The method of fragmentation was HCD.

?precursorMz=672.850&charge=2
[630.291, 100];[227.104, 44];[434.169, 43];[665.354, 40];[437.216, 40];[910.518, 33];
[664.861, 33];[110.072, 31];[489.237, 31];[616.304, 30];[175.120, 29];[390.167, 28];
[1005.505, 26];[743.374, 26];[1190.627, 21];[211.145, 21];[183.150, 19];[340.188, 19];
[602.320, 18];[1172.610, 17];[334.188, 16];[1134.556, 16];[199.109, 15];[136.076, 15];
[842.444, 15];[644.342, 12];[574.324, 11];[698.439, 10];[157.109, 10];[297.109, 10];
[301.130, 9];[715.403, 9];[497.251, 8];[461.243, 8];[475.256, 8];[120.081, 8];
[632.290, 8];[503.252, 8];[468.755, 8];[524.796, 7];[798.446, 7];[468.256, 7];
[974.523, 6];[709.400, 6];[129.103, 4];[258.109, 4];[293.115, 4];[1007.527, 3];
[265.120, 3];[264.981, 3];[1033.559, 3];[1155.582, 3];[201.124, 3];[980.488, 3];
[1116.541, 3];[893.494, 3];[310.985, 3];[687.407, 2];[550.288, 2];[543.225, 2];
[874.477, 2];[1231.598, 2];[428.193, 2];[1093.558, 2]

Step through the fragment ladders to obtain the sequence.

Precursor (2+) at m/z 672.850: neutral mass 1343.685 Da.

Take water plus a proton (19.018) as the start and read the y series from the C-terminus:
y2 297.109: +278.091 = perhaps D + Y, or F + M, or M + M(+15.99) (order unknown)
y3 434.169: +137.060 = H
y5 630.291: +196.122 = perhaps P + V (order unknown)
y6 743.374: +113.083 = L/I
y7 842.444: +99.070 = V
y8 1005.505: +163.061 = Y
y9 1134.556: +129.051 = E
y10 1231.598: +97.042 = P
Subtracting the last y ion from MH+: 113.09 = L/I

b-ion ladder, read starting at the N-terminus, from a single proton (1.007):
b2 211.145: +210.138 = perhaps L/I + P (order unknown)
b3 340.188: +129.043 = E
b4 503.252: +163.064 = Y
b5 602.320: +99.068 = V
b6 715.403: +113.083 = L/I

Partial sequence: LPEYVL[196.122]H[278.091]. L stands for leucine or isoleucine, which have the same mass.

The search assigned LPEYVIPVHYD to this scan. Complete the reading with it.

PV weighs 196.121, for the gap of 196.122.
YD weighs 278.090, for the gap of 278.091.
Peptide mass: 1343.676 Da (calculated).

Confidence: 99%
Peak assignments: {"110.072": "immonium H", "136.076": "immonium Y", "183.150": "a2", "199.109": "internal PE-28", "211.145": "b2", "227.104": "internal PE", "265.120": "internal EY-28", "293.115": "internal EY", "297.109": "y2", "301.130": "internal HY", "334.188": "internal PVH", "340.188": "b3", "390.167": "internal PEY", "434.169": "y3", "475.256": "a4", "489.237": "internal PEYV", "497.251": "internal PVHY", "503.252": "b4", "524.796": "b9^2+", "574.324": "a5", "602.320": "b5", "616.304": "y10^2+", "630.291": "y5", "687.407": "a6", "715.403": "b6", "743.374": "y6", "842.444": "y7", "1005.505": "y8", "1116.541": "y9-18", "1134.556": "y9", "1231.598": "y10"}